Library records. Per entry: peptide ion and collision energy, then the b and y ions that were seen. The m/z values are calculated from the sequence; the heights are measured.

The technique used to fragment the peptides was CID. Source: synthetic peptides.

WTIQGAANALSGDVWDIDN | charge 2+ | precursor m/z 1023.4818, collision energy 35
288.134 <0.2> (b2)
361.172 <6.3> (y3)
401.218 <5.9> (b3)
476.199 <24.6> (y4)
529.277 <14.8> (b4)
586.298 <2.6> (b5)
657.336 <21.4> (b6)
662.278 <63.8> (y5)
728.373 <28.2> (b7)
761.346 <29.5> (y6)
842.416 <30.5> (b8)
876.373 <15.3> (y7)
913.453 <58.7> (b9)
933.395 <60.2> (y8)
1026.537 <21.3> (b10)
1113.569 <50.7> (b11)
1133.511 <76.1> (y10)
1170.590 <16.0> (b12)
1204.548 <34.3> (y11)
1285.617 <37.3> (b13)
1318.591 <42.9> (y12)
1384.686 <100.0> (b14)
1389.628 <35.4> (y13)
1460.665 <4.4> (y14)
1517.687 <20.6> (y15)
1570.765 <54.3> (b15)
1645.745 <15.7> (y16)
1685.792 <22.1> (b16)
1758.829 <0.3> (y17)
1798.876 <31.2> (b17)
1913.903 <1.3> (b18)

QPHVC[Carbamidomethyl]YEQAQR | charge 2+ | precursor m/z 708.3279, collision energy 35
226.119 <0.2> (b2)
303.178 <0.5> (y2)
316.162 <0.1> (y5(2+))
363.178 <0.2> (b3)
374.215 <0.9> (y3)
393.174 <0.1> (b6(2+))
462.246 <0.4> (b4)
502.273 <2.2> (y4)
521.724 <0.1> (b8(2+))
527.243 <0.3> (y8(2+))
557.243 <0.1> (b9(2+))
595.772 <100.0> (y9(2+))
621.272 <0.1> (b10(2+))
622.277 <0.2> (b5)
631.316 <1.3> (y5)
644.299 <0.9> (y10(2+))
785.340 <0.1> (b6)
794.379 <1.8> (y6)
914.383 <0.4> (b7)
954.410 <10.4> (y7)
1042.441 <0.2> (b8)
1053.478 <2.4> (y8)
1113.478 <0.2> (b9)
1190.537 <5.3> (y9)
1241.537 <0.5> (b10)
1287.590 <0.1> (y10)

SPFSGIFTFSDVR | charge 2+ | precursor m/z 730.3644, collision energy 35
274.187 <33.5> (y2)
332.160 <7.0> (b3)
362.685 <0.1> (y6(2+))
389.214 <4.7> (y3)
419.193 <5.8> (b4)
436.219 <0.1> (y7(2+))
476.214 <15.9> (b5)
476.246 <15.9> (y4)
492.761 <0.5> (y8(2+))
521.272 <0.2> (y9(2+))
564.788 <0.3> (y10(2+))
589.298 <26.9> (b6)
623.315 <20.5> (y5)
638.322 <10.6> (y11(2+))
686.848 <8.3> (y12(2+))
724.362 <9.2> (y6)
736.366 <3.8> (b7)
837.414 <6.1> (b8)
871.431 <100.0> (y7)
984.483 <23.0> (b9)
984.515 <23.0> (y8)
1041.536 <34.9> (y9)
1071.515 <2.4> (b10)
1128.568 <30.4> (y10)
1186.542 <25.6> (b11)
1275.637 <9.8> (y11)
1285.610 <2.2> (b12)
1372.690 <0.1> (y12)

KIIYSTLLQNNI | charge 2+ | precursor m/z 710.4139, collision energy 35
242.186 <3.0> (b2)
246.145 <3.7> (y2)
355.270 <25.2> (b3)
360.188 <14.2> (y3)
410.252 <0.2> (b7(2+))
466.794 <0.7> (b8(2+))
488.246 <29.8> (y4)
518.334 <31.4> (b4)
530.824 <2.5> (b9(2+))
587.845 <8.2> (b10(2+))
601.330 <33.7> (y5)
605.366 <17.3> (b5)
644.867 <100.0> (b11(2+))
706.413 <0.1> (b6)
714.414 <2.3> (y6)
815.462 <12.5> (y7)
819.497 <52.2> (b7)
902.494 <24.5> (y8)
932.582 <74.8> (b8)
1060.640 <53.4> (b9)
1065.557 <46.1> (y9)
1174.683 <16.4> (b10)
1178.642 <6.8> (y10)
1288.726 <1.4> (b11)
1291.726 <0.7> (y11)

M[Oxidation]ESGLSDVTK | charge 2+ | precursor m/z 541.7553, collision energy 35
248.160 <8.0> (y2)
275.148 <0.3> (y5(2+))
277.085 <32.7> (b2)
347.229 <10.3> (y3)
360.200 <0.1> (y7(2+))
364.117 <13.4> (b3)
421.139 <2.7> (b4)
462.256 <10.5> (y4)
468.238 <0.4> (y9(2+))
534.223 <10.2> (b5)
549.288 <29.0> (y5)
621.255 <2.1> (b6)
662.372 <8.7> (y6)
719.393 <49.5> (y7)
736.282 <4.7> (b7)
806.425 <100.0> (y8)
835.350 <5.2> (b8)
935.468 <6.0> (y9)
936.398 <6.2> (b9)

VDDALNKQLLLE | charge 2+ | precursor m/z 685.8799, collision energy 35
215.103 <0.9> (b2)
261.145 <26.1> (y2)
330.130 <2.6> (b3)
372.237 <0.2> (y6(2+))
374.229 <7.8> (y3)
401.167 <2.7> (b4)
429.258 <0.2> (y7(2+))
442.727 <0.6> (b8(2+))
487.313 <4.7> (y4)
499.269 <5.3> (b9(2+))
514.251 <10.5> (b5)
521.319 <0.5> (y9(2+))
555.811 <64.9> (b10(2+))
578.832 <3.6> (y10(2+))
612.353 <100.0> (b11(2+))
615.371 <4.5> (y5)
628.294 <9.5> (b6)
636.346 <1.2> (y11(2+))
743.466 <6.6> (y6)
756.389 <5.6> (b7)
857.509 <18.8> (y7)
884.447 <8.1> (b8)
970.593 <6.2> (y8)
997.531 <30.2> (b9)
1041.630 <2.1> (y9)
1110.615 <96.2> (b10)
1156.657 <1.7> (y10)
1223.699 <6.6> (b11)
1271.684 <0.2> (y11)

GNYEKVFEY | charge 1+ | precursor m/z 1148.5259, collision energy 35
335.135 <2.0> (b3)
458.192 <0.7> (y3)
464.178 <13.2> (b4)
557.261 <2.9> (y4)
592.273 <12.4> (b5)
685.356 <14.1> (y5)
691.341 <100.0> (b6)
814.398 <5.8> (y6)
838.409 <57.3> (b7)
967.452 <97.4> (b8)
977.461 <6.3> (y7)
1091.504 <0.3> (y8)

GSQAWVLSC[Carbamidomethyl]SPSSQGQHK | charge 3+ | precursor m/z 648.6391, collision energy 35
235.130 <0.3> (y4(2+))
273.119 <3.2> (b3)
284.172 <0.5> (y2)
299.159 <0.6> (y5(2+))
342.675 <0.2> (y6(2+))
344.156 <11.2> (b4)
386.191 <0.4> (y7(2+))
412.230 <0.8> (y3)
434.717 <5.8> (y8(2+))
469.252 <2.4> (y4)
478.233 <6.0> (y9(2+))
530.236 <15.9> (b5)
558.249 <17.5> (y10(2+))
597.310 <0.6> (y5)
601.765 <47.8> (y11(2+))
629.304 <14.0> (b6)
658.307 <35.8> (y12(2+))
684.342 <0.6> (y6)
707.841 <80.2> (y13(2+))
742.388 <8.2> (b7)
771.374 <1.0> (y7)
800.880 <100.0> (y14(2+))
829.420 <4.1> (b8)
836.399 <69.8> (y15(2+))
868.427 <3.4> (y8)
899.402 <0.8> (b17(2+))
900.428 <11.4> (y16(2+))
955.459 <1.3> (y9)
989.451 <0.9> (b9)
1076.483 <0.9> (b10)
1115.490 <0.2> (y10)
1173.536 <0.2> (b11)
1202.522 <0.2> (y11)
1260.568 <0.2> (b12)
1315.606 <0.1> (y12)
1347.600 <0.1> (b13)

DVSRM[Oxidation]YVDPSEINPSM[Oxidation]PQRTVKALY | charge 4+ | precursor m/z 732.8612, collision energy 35
215.103 <0.5> (b2)
284.176 <0.4> (y7(3+))
295.165 <0.3> (y2)
297.186 <0.5> (y5(2+))
302.135 <0.3> (b3)
303.139 <0.4> (b5(2+))
359.213 <0.2> (y9(3+))
366.202 <0.4> (y3)
384.671 <0.7> (b6(2+))
408.225 <0.9> (y10(3+))
434.205 <2.3> (b7(2+))
437.236 <0.8> (y11(3+))
458.236 <1.2> (b4)
469.587 <5.2> (y12(3+))
491.719 <4.6> (b8(2+))
494.297 <0.9> (y4)
507.601 <2.1> (y13(3+))
538.317 <3.0> (y9(2+))
540.245 <7.7> (b9(2+))
545.296 <7.3> (y14(3+))
583.761 <2.5> (b10(2+))
588.310 <3.6> (y15(3+))
593.366 <1.6> (y5)
605.271 <2.3> (b5)
617.321 <10.6> (y16(3+))
648.282 <15.6> (b11(2+))
649.672 <39.6> (y17(3+))
655.350 <7.6> (y11(2+))
688.014 <13.5> (y18(3+))
694.413 <4.8> (y6)
703.877 <61.5> (y12(2+))
704.824 <44.2> (b12(2+))
721.037 <100.0> (y19(3+))
745.677 <8.3> (b19(3+))
760.898 <39.2> (y13(2+))
761.846 <29.3> (b13(2+))
768.334 <5.6> (b6)
775.391 <0.5> (y20(3+))
779.360 <1.4> (b20(3+))
810.372 <0.8> (b14(2+))
812.383 <0.4> (b21(3+))
817.440 <14.7> (y14(2+))
850.515 <32.8> (y7)
855.081 <0.9> (b22(3+))
867.403 <9.5> (b7)
876.437 <1.4> (y22(3+))
878.760 <1.2> (b23(3+))
881.961 <3.4> (y15(2+))
905.447 <5.2> (y23(3+))
916.455 <2.5> (b24(3+))
925.477 <4.5> (y16(2+))
927.406 <3.2> (b16(2+))
938.470 <0.9> (y24(3+))
974.004 <9.7> (y17(2+))
975.932 <2.1> (b17(2+))
978.573 <0.7> (y8)
982.430 <15.6> (b8)
1031.517 <5.9> (y18(2+))
1075.626 <0.5> (y9)
1079.483 <0.4> (b9)
1118.012 <0.1> (b19(2+))
1162.583 <0.1> (y20(2+))
1166.515 <0.9> (b10)
1168.536 <0.9> (b20(2+))
1218.070 <0.1> (b21(2+))
1222.661 <1.0> (y10)
1282.118 <0.1> (b22(2+))
1295.557 <2.7> (b11)
1309.693 <0.3> (y11)
1317.636 <0.1> (b23(2+))
1406.746 <0.2> (y12)
1408.641 <0.6> (b12)
1522.684 <0.3> (b13)